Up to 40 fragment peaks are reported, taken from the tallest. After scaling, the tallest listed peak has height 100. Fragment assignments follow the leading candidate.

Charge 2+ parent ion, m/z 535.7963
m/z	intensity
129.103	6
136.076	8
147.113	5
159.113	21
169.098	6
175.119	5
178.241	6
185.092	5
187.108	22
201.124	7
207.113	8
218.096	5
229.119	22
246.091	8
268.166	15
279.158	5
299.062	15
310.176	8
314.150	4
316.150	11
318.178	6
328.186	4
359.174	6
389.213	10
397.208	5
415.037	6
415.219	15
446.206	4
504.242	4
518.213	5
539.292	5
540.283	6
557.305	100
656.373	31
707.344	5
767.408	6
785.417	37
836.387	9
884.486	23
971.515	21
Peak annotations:
ion	m/z
y1-H2O	129.103
y1	147.113
a2	159.113
b2-H2O	169.098
b2	187.108
VE-CO internal	201.124
VE internal	229.119
b3-H2O	268.166
y6++	279.158
VEV-H2O internal	310.176
SVE internal	316.150
y3	318.178
VEV internal	328.186
y4	389.213
b4-H2O	397.208
b4	415.219
y6-NH3	540.283
y6	557.305
y7	656.373
y8-H2O	767.408
y8	785.417
y9	884.486
y10	971.515
Likeliest peptide: VSVEVPAAGNK
Assignment confidence: firm, 99%
Next best: n/a
Modified residues: none; Bond coverage: 8 of 10; Precursor neutral mass: 1069.578 Da

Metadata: organism=Moorella thermoacetica ATCC 39073. Sample details: strain: ATCC 39073. Cleaved with trypsin. Spectra from Orbitrap Fusion Lumos, fragmentation method HCD.